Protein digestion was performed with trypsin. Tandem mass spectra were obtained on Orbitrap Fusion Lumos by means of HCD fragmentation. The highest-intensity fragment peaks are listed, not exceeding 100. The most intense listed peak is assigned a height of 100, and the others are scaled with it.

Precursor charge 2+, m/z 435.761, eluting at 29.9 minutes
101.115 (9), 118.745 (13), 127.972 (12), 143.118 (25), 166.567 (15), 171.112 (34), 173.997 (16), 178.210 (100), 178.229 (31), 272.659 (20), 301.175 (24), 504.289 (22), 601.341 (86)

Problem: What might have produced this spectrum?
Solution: {"AVVPSK[GG]R": 0.98}

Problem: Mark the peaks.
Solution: a2 143.118, b2 171.112, y4++ 301.175, y3 504.289, y4 601.341

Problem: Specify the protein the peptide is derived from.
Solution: Heterogeneous nuclear ribonucleoprotein C-like 1 (HNRNPCL1, O60812), residues 139 to 145 (other genes whose proteins hold it: 3).